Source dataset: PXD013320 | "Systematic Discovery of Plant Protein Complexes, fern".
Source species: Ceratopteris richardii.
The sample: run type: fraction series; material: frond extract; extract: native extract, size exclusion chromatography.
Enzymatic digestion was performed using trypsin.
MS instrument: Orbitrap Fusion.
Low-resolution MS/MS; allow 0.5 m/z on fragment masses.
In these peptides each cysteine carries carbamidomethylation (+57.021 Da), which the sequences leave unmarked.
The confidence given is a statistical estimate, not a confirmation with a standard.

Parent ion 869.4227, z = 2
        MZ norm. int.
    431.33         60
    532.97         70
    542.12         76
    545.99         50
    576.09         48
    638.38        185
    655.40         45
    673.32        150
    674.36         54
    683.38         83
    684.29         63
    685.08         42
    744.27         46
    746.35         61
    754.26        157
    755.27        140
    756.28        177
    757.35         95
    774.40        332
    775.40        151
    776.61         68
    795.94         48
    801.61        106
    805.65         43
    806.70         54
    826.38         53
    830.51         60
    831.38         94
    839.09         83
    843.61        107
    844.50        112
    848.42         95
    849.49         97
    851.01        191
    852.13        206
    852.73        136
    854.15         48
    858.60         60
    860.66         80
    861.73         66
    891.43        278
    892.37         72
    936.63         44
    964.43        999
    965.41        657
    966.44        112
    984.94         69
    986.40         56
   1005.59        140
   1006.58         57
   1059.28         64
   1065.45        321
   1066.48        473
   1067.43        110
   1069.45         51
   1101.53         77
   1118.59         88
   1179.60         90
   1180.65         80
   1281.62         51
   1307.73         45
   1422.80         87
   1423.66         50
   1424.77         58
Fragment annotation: 683.38 y_5, 754.26 y_6 +A, 964.43 y_8 +PI, 1065.45 y_9 +T, 1307.73 y_11 +EI, 1422.80 y_12 +D, 673.32 b_6, 774.40 b_7 +T, 542.12 b_5-H2O, 655.40 b_6-H2O, 756.28 b_7-H2O, 746.35 a_7, 674.36 b_6 13C, 757.35 b_7-H2O 13C, 775.40 b_7 13C, 965.41 y_8 13C, 1423.66 y_12 13C
Proposed sequence: ALMDEITPIATDEYR
Estimated confidence: 90%
Modified residues: none | Formula: C75H120N18O27S | Monoisotopic mass: 1736.8291 Da | Error: +1.0 ppm | Backbone bonds with an ion: 6 of 14 | Source protein: phosphoenolpyruvate carboxylase (KP509_20G053500, A0A8T2SG43) | Residues: 722-736 | Species: Ceratopteris richardii